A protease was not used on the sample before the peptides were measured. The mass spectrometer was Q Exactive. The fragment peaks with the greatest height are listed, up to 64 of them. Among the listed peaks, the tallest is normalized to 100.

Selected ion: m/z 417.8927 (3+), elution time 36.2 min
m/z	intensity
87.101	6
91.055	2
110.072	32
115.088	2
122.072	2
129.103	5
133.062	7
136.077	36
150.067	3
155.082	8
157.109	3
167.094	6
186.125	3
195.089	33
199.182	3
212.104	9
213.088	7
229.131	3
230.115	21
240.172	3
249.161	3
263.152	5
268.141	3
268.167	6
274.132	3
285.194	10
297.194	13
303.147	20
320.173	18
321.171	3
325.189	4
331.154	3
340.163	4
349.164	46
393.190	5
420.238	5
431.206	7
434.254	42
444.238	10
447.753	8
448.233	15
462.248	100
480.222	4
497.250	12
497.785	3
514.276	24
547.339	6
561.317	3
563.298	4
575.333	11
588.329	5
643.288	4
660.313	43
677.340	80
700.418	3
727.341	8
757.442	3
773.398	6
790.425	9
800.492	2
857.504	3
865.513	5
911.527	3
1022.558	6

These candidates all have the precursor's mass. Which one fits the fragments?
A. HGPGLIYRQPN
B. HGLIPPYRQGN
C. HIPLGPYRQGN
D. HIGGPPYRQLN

HGPGLIYRQPN, listed as A.

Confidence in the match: 99%
Annotation: 462.248 -> b5 | 677.340 -> y5 | 349.164 -> b4 | 660.313 -> y5-NH3 | 434.254 -> a5 | 136.077 -> Y immonium | 195.089 -> b2 | 110.072 -> H immonium | 514.276 -> y4 | 230.115 -> y2 | 320.173 -> internal YR | 448.233 -> internal YRQ | 497.250 -> y4-NH3 | 575.333 -> b6 | 444.238 -> b5-H2O | 790.425 -> y6 | 212.104 -> y2-H2O | 447.753 -> b8^2+ | 155.082 -> internal GP | 133.062 -> y1 | 213.088 -> y2-NH3 | 547.339 -> a6 | 1022.558 -> b9 | 167.094 -> a2 | 268.167 -> internal PGL | 773.398 -> y6-NH3 | 340.163 -> y3-H2O | 325.189 -> internal GPGL | 321.171 -> a4 | 274.132 -> b3-H2O | 700.418 -> internal PGLIYR | 561.317 -> internal IYRQ | 331.154 -> b4-H2O